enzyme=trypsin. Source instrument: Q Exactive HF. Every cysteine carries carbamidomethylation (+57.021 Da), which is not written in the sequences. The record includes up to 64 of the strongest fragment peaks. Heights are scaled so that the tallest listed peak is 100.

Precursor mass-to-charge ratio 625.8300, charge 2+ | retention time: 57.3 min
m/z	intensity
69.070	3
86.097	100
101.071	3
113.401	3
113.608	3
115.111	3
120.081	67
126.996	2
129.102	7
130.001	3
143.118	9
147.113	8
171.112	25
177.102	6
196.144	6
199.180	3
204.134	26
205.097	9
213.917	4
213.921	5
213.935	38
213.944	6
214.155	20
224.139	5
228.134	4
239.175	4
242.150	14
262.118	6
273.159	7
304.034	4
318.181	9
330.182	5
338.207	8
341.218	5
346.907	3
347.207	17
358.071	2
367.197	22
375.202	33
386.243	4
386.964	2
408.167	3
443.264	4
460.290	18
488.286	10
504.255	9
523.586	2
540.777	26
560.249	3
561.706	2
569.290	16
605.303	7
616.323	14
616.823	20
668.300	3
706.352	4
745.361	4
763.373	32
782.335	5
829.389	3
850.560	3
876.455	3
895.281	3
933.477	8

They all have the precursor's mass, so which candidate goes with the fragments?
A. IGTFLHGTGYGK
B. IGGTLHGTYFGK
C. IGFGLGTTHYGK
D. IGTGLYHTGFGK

IGFGLGTTHYGK, option C.

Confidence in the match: high, 99%
Ions assigned:
147.11 → y1+
204.13 → y2+
367.20 → y3+
504.26 → y4+
605.30 → y5+
706.35 → y6+
763.37 → y7+
876.46 → y8+
933.48 → y9+
540.78 → y10++
569.29 → y11++
171.11 → b2+
318.18 → b3+
375.20 → b4+
488.29 → b5+
129.10 → y1-H2O+
745.36 → y7-H2O+
143.12 → a2+
347.21 → a4+
460.29 → a5+
616.82 → precursor-H2O++
177.10 → GF-CO internal
205.10 → GF internal
228.13 → GLG internal
262.12 → GFG internal
86.10 → imm. L/I
120.08 → imm. F